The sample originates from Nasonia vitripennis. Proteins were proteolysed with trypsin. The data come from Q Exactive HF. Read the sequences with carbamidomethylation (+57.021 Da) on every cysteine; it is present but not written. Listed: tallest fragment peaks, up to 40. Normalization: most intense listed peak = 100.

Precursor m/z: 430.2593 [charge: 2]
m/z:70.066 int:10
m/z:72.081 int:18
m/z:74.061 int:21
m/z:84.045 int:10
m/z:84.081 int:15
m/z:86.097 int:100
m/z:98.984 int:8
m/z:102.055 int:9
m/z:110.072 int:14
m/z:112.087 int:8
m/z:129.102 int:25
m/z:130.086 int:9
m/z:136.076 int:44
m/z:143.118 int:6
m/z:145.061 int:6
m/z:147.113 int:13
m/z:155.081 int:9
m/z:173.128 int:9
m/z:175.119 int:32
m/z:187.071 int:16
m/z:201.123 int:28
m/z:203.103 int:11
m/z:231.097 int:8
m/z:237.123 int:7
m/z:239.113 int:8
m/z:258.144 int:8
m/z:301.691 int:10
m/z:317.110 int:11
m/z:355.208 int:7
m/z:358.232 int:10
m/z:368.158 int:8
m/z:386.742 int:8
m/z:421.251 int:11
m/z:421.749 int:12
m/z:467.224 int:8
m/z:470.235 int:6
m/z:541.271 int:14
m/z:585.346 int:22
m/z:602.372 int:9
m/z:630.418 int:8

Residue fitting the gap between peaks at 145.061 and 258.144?
The gap is 113.083, which matches leucine or isoleucine (L/I), residue mass 113.084.

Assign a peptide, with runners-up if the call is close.
1. SGISAIRR	confident

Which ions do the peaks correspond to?
y_1 175.119; y_5 602.372; y_5(2+) 301.691; y_6(2+) 358.232; y_7(2+) 386.742; b_2 145.061; b_3 258.144; y_5-NH3 585.346; precursor-H2O(2+) 421.251; precursor-NH3(2+) 421.749; Imm-L/I 86.097; Imm-R-NH3 112.087